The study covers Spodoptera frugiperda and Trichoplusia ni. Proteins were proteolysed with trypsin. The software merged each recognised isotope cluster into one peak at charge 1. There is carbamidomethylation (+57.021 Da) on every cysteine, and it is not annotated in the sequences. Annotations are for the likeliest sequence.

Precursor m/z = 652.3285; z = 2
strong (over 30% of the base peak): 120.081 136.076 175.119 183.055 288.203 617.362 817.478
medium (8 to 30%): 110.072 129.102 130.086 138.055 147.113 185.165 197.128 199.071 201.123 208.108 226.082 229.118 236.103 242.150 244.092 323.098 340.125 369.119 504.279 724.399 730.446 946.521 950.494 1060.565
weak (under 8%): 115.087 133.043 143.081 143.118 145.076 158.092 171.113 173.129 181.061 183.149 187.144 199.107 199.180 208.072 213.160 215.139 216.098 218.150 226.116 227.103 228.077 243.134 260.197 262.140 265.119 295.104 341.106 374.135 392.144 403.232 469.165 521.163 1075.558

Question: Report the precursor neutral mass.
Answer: Mass (neutral) 1302.642 Da, computed as (m/z − 1.00728) × 2.

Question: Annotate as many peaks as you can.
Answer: 175.119 is y1 +R; 288.203 is y2 +L; 403.232 is y3 +D; 504.279 is y4 +T; 617.362 is y5 +I; 730.446 is y6 +I; 817.478 is y7 +S; 946.521 is y8 +E; 1060.565 is y9 +N; 244.092 is b2 +EN; 158.092 is y1-NH3; 226.082 is b2-H2O; 340.125 is b3-H2O; 341.106 is b3-NH3; 469.165 is b4-H2O; 216.098 is a2; 173.129 is internal SI-CO; 187.144 is internal IT-CO; 197.128 is internal IT-H2O; 201.123 is internal SI; 215.139 is internal IT; 229.118 is internal DL

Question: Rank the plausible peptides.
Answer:
1. ENNESIITDLR (99%)

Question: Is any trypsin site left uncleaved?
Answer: Count: 0.

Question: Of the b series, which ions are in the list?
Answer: b2.

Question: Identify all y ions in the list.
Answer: y1, y2, y3, y4, y5, y6, y7, y8 and y9.